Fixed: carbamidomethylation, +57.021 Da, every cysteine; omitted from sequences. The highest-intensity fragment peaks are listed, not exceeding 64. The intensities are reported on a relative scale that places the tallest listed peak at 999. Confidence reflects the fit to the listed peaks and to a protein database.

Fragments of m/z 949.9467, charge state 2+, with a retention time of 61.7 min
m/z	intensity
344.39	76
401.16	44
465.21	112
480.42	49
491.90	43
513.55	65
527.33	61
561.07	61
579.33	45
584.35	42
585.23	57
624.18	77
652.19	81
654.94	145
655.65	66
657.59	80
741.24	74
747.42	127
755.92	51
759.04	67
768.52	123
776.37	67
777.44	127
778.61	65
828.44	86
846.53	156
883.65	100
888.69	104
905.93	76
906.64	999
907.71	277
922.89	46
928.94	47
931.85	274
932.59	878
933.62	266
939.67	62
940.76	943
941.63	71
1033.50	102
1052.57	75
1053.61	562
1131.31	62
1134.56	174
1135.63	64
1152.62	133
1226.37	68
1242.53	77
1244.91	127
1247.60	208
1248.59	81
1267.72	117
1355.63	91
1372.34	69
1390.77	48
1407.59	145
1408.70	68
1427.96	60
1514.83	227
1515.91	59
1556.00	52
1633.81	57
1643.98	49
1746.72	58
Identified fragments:
y(4) 527.33
y(5) 655.65
y(6) 768.52
y(7) 883.65
y(9) 1053.61
y(10) 1152.62
y(11) 1267.72
y(12) 1427.96
y(13) 1514.83
y(14) 1643.98
y(16) 2+ 906.64
b(7) 747.42
b(8) 846.53
b(15) 1633.81
b(16) 1746.72
b(8)-H2O 828.44
b(13)-NH3 1355.63
y(13) isotope 1515.91
Rank 1: SPAESCDVLGDIQTCIK(+6)
Match probability: 99%
Close rivals: none
Monoisotopic mass: 1897.8857 Da; Precursor mass error: -3.6 ppm; Intensity explained: 35%; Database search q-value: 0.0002; From protein: Myb-binding protein 1A (Mybbp1a, Q7TPV4); Protein positions: 607-623; Protein's organism: Mus musculus; Measured neutral mass: 1897.879 Da

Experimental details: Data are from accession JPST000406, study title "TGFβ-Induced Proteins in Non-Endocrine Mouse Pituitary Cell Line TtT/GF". The sample originates from Mus musculus. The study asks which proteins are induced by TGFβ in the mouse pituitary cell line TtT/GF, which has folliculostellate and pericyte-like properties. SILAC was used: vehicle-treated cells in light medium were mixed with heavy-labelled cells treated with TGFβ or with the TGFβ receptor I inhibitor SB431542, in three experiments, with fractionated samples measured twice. Sample details: strain: TtT/GF; material: cultured cells; silac mix: vehicle (light) and TGFβ (heavy); fraction: fraction 2. Proteins were proteolysed with trypsin. The instrument was LTQ Orbitrap. MS2 resolution: low (0.5 m/z tolerance).